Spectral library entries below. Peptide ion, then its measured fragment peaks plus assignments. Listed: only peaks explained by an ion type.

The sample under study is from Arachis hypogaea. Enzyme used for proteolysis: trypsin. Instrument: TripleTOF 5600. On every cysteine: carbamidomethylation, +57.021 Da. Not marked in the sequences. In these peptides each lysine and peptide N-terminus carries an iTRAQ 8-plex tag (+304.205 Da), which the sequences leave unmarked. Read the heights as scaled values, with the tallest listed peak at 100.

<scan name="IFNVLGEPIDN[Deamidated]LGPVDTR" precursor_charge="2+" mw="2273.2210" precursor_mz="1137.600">
<ions>
  <p peak_mz="175.121" relInt="17" ion="y1"/>
  <p peak_mz="276.166" relInt="100" ion="y2"/>
  <p peak_mz="418.291" relInt="62" ion="b1"/>
  <p peak_mz="565.370" relInt="20" ion="b2"/>
  <p peak_mz="644.333" relInt="25" ion="y6"/>
  <p peak_mz="679.395" relInt="69" ion="b3"/>
  <p peak_mz="757.412" relInt="55" ion="y7"/>
  <p peak_mz="778.477" relInt="57" ion="b4"/>
  <p peak_mz="789.423" relInt="12" ion="y15-H2O++"/>
  <p peak_mz="872.444" relInt="52" ion="y8"/>
  <p peak_mz="891.553" relInt="40" ion="b5"/>
  <p peak_mz="948.573" relInt="12" ion="b6"/>
  <p peak_mz="1077.616" relInt="22" ion="b7"/>
  <p peak_mz="1128.605" relInt="31" ion="precursor-H2O++"/>
  <p peak_mz="1129.090" relInt="18" ion="precursor-NH3++"/>
  <p peak_mz="1197.603" relInt="15" ion="y11"/>
  <p peak_mz="1383.661" relInt="23" ion="y13"/>
  <p peak_mz="1385.753" relInt="13" ion="b10-NH3"/>
  <p peak_mz="1402.764" relInt="11" ion="b10"/>
  <p peak_mz="1496.727" relInt="29" ion="y14"/>
</ions>
</scan>
Confidence in the match: 99%